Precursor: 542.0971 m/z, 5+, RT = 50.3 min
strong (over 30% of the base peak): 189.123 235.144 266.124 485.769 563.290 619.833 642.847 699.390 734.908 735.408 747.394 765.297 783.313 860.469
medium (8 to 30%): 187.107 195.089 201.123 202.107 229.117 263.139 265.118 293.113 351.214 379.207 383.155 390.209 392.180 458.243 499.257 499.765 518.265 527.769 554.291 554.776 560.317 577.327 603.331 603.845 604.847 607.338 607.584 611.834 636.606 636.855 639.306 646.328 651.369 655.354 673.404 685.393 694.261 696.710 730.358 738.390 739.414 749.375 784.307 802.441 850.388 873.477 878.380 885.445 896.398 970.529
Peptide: YVEVKHGRIAMLAIAGHLTQQNTR
Conf.: 99%
Modified residues: none
Molecular formula: C118H196N38O33S
Theoretical neutral mass: 2705.4548 Da
Error: -2.1 ppm
Explained intensity: 46%
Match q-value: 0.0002
Stretches of unproven order: Y1-V2, H6-A10, L18-T19, N22-R24
Annotated peaks:
390.209	y_3+
518.265	y_4+
646.328	y_5+
860.469	y_7+
499.257	y_8++
527.769	y_9++
563.290	y_10++
619.833	y_11++
655.354	y_12++
696.710	y_19+++
739.414	y_20+++
263.139	b_2+
392.180	b_3+
577.327	b_10++
642.847	b_11++
699.390	b_12++
734.908	b_13++
730.358	y_6-NH3+
554.291	y_10-H2O++
554.776	y_10-NH3++
738.390	b_6-H2O+
235.144	a_2+
266.124	int(AGH)
379.207	int(IAGH)
735.408	b_13++ M+1

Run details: The sample was sourced from Ectocarpus siliculosus. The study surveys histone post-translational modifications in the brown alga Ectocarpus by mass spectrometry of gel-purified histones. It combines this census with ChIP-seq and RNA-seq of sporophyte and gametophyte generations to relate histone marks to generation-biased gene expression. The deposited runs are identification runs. Recorded for this sample: strain: Ec32; material: histones from isolated nuclei; extract: acid-extracted histones, SDS-PAGE gel band, protease digest. The sample was digested using trypsin. The spectra come from Q Exactive HF-X, and fragmentation was by HCD.